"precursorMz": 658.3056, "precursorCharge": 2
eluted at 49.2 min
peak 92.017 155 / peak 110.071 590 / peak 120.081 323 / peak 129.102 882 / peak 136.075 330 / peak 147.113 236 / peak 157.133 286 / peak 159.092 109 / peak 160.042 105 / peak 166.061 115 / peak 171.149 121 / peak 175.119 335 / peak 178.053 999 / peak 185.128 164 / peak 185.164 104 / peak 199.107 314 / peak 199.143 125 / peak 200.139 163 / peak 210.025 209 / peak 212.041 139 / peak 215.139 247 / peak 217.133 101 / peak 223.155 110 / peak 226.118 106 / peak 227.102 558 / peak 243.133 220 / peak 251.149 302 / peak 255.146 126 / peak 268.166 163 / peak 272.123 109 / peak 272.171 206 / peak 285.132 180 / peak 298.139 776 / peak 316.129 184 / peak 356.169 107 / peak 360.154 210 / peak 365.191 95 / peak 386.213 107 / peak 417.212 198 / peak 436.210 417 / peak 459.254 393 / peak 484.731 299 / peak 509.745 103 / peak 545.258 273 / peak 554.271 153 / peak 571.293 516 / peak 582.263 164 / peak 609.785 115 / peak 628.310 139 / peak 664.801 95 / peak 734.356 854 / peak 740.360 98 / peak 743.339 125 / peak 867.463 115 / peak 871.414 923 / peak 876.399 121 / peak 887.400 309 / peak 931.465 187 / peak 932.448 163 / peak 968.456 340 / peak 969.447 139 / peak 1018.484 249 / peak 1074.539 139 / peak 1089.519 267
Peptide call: PEAFHYANNPR (probable)
Share of listed intensity explained: 48% | Backbone bonds with an ion: 9 of 10
Peak labels:
peak 92.017 155 (none) / peak 110.071 590 (H immonium) / peak 120.081 323 (F immonium) / peak 129.102 882 (none) / peak 136.075 330 (Y immonium) / peak 147.113 236 (none) / peak 157.133 286 (none) / peak 159.092 109 (none) / peak 160.042 105 (none) / peak 166.061 115 (none) / peak 171.149 121 (none) / peak 175.119 335 (y1) / peak 178.053 999 (none) / peak 185.128 164 (none) / peak 185.164 104 (none) / peak 199.107 314 (a2) / peak 199.143 125 (none) / peak 200.139 163 (none) / peak 210.025 209 (none) / peak 212.041 139 (none) / peak 215.139 247 (none) / peak 217.133 101 (none) / peak 223.155 110 (none) / peak 226.118 106 (none) / peak 227.102 558 (b2) / peak 243.133 220 (none) / peak 251.149 302 (none) / peak 255.146 126 (y2-NH3) / peak 268.166 163 (none) / peak 272.123 109 (none) / peak 272.171 206 (y2) / peak 285.132 180 (internal FH) / peak 298.139 776 (b3) / peak 316.129 184 (none) / peak 356.169 107 (internal AFH) / peak 360.154 210 (none) / peak 365.191 95 (none) / peak 386.213 107 (y3) / peak 417.212 198 (none) / peak 436.210 417 (y7^2+) / peak 459.254 393 (none) / peak 484.731 299 (none) / peak 509.745 103 (y8^2+) / peak 545.258 273 (y9^2+) / peak 554.271 153 (y5-NH3) / peak 571.293 516 (y5) / peak 582.263 164 (b5) / peak 609.785 115 (y10^2+) / peak 628.310 139 (none) / peak 664.801 95 (none) / peak 734.356 854 (y6) / peak 740.360 98 (none) / peak 743.339 125 (none) / peak 867.463 115 (none) / peak 871.414 923 (y7) / peak 876.399 121 (none) / peak 887.400 309 (none) / peak 931.465 187 (none) / peak 932.448 163 (none) / peak 968.456 340 (none) / peak 969.447 139 (none) / peak 1018.484 249 (y8) / peak 1074.539 139 (none) / peak 1089.519 267 (y9)

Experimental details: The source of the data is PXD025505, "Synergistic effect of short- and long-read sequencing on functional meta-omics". The sample: organism: human gut metagenome; material: feces; clinical group: healthy; extract: protein fraction from sequential DNA/RNA/protein extraction, in-gel tryptic digest. Protein digestion was performed with trypsin. Acquisition instrument: Q Exactive HF.